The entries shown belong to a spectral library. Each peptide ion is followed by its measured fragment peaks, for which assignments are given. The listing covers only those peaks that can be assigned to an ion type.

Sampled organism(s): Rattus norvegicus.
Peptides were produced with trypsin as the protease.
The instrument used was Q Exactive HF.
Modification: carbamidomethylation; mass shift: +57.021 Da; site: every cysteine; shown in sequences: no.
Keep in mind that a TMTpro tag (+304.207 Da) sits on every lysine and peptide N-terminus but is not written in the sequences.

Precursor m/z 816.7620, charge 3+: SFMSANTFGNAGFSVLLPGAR
120.0807 999 imm F
175.1189 215 y1
305.2144 252 tag ion
383.2041 171 y4-NH3
392.2465 125 b1
400.2303 678 y4
513.3138 241 y5
539.3149 179 b2
626.3988 320 y6
670.3557 351 b3
725.4670 190 y7
739.3748 146 b4-H2O
757.3864 479 b4
810.4127 110 b5-H2O
812.4991 552 y8
828.4240 435 b5
942.4667 372 b6
959.5684 213 y9
1016.5896 816 y10
1025.5048 378 b7-H2O
1043.5132 485 b7
1087.6262 279 y11
1172.5697 148 b8-H2O
1201.6707 140 y12
1258.6914 426 y13
1405.7651 117 y14
1415.6604 101 b11-NH3
1432.6860 397 b11
Conf.: confident

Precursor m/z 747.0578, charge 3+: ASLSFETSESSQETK
120.0808 616 imm F
171.0764 101 int(TS-H2O)
189.0869 69 int(TS)
199.0713 104 int(SE-H2O)
216.0978 102 int(SQ)
217.0818 99 int(SE)
277.1183 129 int(FE)
305.2146 224 tag ion
348.2569 79 a1
376.2516 136 b1
396.2329 75 y4-H2O++
451.3200 647 y1
463.2838 135 b2
548.3736 71 a3
552.3681 928 y2
576.3681 337 b3
645.3897 519 b4-H2O
663.4000 999 b4
681.4105 671 y3
782.4764 96 a5
792.4577 206 b5-H2O
809.4684 223 y4
810.4689 690 b5
896.5017 231 y5
911.5170 94 a6
939.5109 976 b6
983.5350 262 y6
1022.5477 198 b7-H2O
1040.5585 492 b7
1109.5804 276 b8-H2O
1127.5911 110 b8
1199.6099 74 y8
1238.6238 130 b9-H2O
1256.6334 163 b9
1343.6685 71 b10
Conf.: confident

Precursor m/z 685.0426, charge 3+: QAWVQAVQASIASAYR
136.0756 49 imm Y
143.1178 36 int(AV-CO)
158.0923 24 y1-NH3
159.0916 231 imm W
171.1127 22 int(AV)
172.1079 45 int(QA-CO)
175.1188 107 y1
200.1028 77 int(QA)
228.1341 131 int(VQ)
299.1712 74 int(VQA)
305.2143 34 tag ion
321.1560 48 y2-NH3
338.1821 25 y2
409.2195 39 y3
433.2728 144 b1
476.3150 26 a2
496.2513 98 y4
504.3099 423 b2
567.2880 209 y5
662.3943 199 a3
680.3727 106 y6
690.3892 999 b3
761.4626 53 a4
767.4042 380 y7
789.4574 633 b4
820.4289 27 y8-H2O
838.4409 457 y8
917.5162 244 b5
948.4885 79 y9-H2O
949.4752 116 y9-NH3
966.4999 557 y9
971.5271 21 b6-NH3
988.5531 370 b6
1065.5688 228 y10
1087.6223 83 b7
1119.5811 21 y11-NH3
1136.6057 182 y11
1246.6510 20 y12-H2O
1247.6399 35 y12-NH3
1264.6650 95 y12
1286.7168 24 b9
1620.8452 76 y15
Conf.: confident